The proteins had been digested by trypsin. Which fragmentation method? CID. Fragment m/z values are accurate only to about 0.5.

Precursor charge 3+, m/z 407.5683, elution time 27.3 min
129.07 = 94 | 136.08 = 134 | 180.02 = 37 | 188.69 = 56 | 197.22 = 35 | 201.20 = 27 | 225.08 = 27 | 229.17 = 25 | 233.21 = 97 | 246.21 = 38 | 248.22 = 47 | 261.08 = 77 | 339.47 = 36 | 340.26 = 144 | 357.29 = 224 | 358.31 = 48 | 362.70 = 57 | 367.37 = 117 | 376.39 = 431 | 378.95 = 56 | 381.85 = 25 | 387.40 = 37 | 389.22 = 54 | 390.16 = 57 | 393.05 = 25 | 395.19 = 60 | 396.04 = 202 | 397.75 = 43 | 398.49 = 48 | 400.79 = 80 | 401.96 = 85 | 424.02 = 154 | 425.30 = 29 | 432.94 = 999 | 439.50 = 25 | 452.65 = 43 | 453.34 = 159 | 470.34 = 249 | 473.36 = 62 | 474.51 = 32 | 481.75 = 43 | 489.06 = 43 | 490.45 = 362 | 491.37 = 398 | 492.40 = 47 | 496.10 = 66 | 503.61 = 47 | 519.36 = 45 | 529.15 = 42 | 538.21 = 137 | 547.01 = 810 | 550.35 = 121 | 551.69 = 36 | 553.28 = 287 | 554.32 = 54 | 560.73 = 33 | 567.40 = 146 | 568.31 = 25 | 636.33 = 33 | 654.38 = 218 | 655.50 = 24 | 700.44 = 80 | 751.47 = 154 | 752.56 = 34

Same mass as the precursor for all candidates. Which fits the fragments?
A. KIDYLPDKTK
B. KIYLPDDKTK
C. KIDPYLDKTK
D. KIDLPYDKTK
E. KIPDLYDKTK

Option D.

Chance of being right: 99%
Fragment annotation: y1-H2O (129.07) | immonium Y (136.08) | y2 (248.22) | b3-NH3 (340.26) | b3 (357.29) | y6-H2O++ (367.37) | y3 or y6++ (376.39) | precursor-H2O+++ (401.96) | y7++ (432.94) | b4-NH3 (453.34) | b4 (470.34) | y4-H2O (473.36) | y8++ (490.45) | y4 (491.37) | y4 M+1 (492.40) | y9++ (547.01) | b5-NH3 (550.35) | b5 (567.40) | b5 M+1 (568.31) | y5 (654.38) | y5 M+1 (655.50) | y6 (751.47) | y6 M+1 (752.56)